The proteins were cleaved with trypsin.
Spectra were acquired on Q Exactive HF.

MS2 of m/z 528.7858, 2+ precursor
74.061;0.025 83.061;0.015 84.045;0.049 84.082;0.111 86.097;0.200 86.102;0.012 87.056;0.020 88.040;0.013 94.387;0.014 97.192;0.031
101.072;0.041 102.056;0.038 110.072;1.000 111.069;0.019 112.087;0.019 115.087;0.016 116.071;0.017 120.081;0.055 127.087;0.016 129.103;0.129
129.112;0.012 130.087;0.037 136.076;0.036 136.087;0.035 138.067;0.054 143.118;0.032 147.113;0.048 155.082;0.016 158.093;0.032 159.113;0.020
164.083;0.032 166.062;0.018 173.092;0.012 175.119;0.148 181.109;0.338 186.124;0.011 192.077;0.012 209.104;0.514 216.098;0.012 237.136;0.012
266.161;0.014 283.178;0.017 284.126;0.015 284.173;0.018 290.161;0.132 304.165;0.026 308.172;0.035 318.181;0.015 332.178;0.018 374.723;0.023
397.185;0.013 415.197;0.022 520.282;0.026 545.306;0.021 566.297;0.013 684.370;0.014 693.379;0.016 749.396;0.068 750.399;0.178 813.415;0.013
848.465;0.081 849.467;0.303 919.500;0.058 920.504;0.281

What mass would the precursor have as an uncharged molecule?
Applying (m/z − 1.00728) × 2 yields 1055.557 Da.

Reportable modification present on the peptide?
Negative.

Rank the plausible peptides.
HAVGFIQER
Assignment confidence: 99%

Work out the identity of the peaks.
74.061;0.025[?] 83.061;0.015[?] 84.045;0.049[imm(E-H2O)] 84.082;0.111[?] 86.097;0.200[imm(L/I)] 86.102;0.012[?] 87.056;0.020[?] 88.040;0.013[?] 94.387;0.014[?] 97.192;0.031[?]
101.072;0.041[imm(Q)] 102.056;0.038[imm(E)] 110.072;1.000[imm(H)] 111.069;0.019[?] 112.087;0.019[imm(R-NH3)] 115.087;0.016[?] 116.071;0.017[?] 120.081;0.055[imm(F)] 127.087;0.016[?] 129.103;0.129[?]
129.112;0.012[imm(R)] 130.087;0.037[?] 136.076;0.036[?] 136.087;0.035[?] 138.067;0.054[?] 143.118;0.032[?] 147.113;0.048[?] 155.082;0.016[?] 158.093;0.032[y1-NH3+] 159.113;0.020[?]
164.083;0.032[?] 166.062;0.018[?] 173.092;0.012[?] 175.119;0.148[y1+] 181.109;0.338[a2+] 186.124;0.011[?] 192.077;0.012[?] 209.104;0.514[b2+] 216.098;0.012[?] 237.136;0.012[?]
266.161;0.014[?] 283.178;0.017[?] 284.126;0.015[?] 284.173;0.018[?] 290.161;0.132[b3-H2O+] 304.165;0.026[y2+] 308.172;0.035[b3+] 318.181;0.015[internal GFI] 332.178;0.018[?] 374.723;0.023[?]
397.185;0.013[?] 415.197;0.022[y3-NH3+] 520.282;0.026[?] 545.306;0.021[y4+] 566.297;0.013[?] 684.370;0.014[?] 693.379;0.016[?] 749.396;0.068[y6+] 750.399;0.178[?] 813.415;0.013[?]
848.465;0.081[y7+] 849.467;0.303[?] 919.500;0.058[y8+] 920.504;0.281[?]

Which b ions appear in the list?
b2 and b3.